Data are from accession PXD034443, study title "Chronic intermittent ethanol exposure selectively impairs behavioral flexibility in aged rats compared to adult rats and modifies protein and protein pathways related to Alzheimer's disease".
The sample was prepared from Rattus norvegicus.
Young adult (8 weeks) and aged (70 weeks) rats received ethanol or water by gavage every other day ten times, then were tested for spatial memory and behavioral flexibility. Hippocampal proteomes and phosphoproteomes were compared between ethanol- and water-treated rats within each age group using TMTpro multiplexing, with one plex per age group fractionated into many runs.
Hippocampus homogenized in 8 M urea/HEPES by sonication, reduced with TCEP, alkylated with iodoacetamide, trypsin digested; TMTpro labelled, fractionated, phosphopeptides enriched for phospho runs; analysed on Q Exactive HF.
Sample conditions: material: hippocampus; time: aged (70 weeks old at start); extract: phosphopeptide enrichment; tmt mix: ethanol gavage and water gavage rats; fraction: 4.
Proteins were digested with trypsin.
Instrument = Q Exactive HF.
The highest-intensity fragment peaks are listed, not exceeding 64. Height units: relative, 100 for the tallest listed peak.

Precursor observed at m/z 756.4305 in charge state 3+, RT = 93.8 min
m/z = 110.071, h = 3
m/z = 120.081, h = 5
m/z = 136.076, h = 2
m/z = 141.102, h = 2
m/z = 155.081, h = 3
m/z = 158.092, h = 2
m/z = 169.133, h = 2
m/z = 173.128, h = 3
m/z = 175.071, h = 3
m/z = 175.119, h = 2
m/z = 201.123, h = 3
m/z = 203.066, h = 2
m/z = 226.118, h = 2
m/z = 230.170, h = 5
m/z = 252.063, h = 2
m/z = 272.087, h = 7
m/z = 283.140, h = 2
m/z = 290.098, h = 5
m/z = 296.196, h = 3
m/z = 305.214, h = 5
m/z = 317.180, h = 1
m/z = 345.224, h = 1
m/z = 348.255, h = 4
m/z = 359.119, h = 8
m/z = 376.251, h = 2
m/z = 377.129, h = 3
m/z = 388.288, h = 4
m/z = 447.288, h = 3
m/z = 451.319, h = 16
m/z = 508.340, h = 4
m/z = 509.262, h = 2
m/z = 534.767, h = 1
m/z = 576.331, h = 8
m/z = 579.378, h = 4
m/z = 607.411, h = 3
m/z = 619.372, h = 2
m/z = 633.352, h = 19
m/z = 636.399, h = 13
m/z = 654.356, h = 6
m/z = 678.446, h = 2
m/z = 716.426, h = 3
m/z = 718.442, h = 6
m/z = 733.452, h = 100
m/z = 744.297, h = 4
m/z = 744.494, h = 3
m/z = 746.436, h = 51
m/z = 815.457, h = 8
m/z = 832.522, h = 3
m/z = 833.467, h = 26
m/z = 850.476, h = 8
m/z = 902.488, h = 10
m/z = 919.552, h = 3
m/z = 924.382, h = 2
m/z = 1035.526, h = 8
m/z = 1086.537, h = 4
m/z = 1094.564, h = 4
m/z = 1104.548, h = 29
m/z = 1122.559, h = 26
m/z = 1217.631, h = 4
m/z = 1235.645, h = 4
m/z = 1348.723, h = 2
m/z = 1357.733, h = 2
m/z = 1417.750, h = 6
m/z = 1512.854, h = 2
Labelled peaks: PG internal at 155.081 | IS-CO internal at 173.128 | SS internal at 175.071 | IS internal at 201.123 | SD internal at 203.066 | SSD-H2O internal at 272.087 | PGQ internal at 283.140 | SSD internal at 290.098 | intact tag at 305.214 | a1 at 348.255 | b1 at 376.251 | SSDS internal at 377.129 | b2 at 447.288 | y1 at 451.319 | b3 at 576.331 | y2 at 579.378 | y3-NH3 at 619.372 | b4 at 633.352 | y3 at 636.399 | y4-NH3 at 716.426 | a5 at 718.442 | y4 at 733.452 | b5 at 746.436 | b6-H2O at 815.457 | y5 at 832.522 | b6 at 833.467 | b7-H2O at 902.488 | y6 at 919.552 | b8 at 1035.526 | a9 at 1094.564 | b9-H2O at 1104.548 | b9 at 1122.559 | b10-H2O at 1217.631 | b10 at 1235.645 | b11 at 1348.723 | b12-H2O at 1417.750
Proposed peptides:
1. [TMTpro]-AAEGISSDSLLSVPGQK[TMTpro] (confidence 0.99)
Modifications: a TMTpro tag on the N-terminus and a TMTpro tag on K17
Chemical formula: C86[13C]14H169N21[15N]4O33
Calculated monoisotopic mass: 2266.2666 Da
Error: +1.4 ppm
Matched intensity: 82%
Source protein: Dmx-like 2 (Dmxl2, F1M3W5)
Position in protein: 926-942
Observed mass: 2266.270 Da
Order taken from the database: S7-D8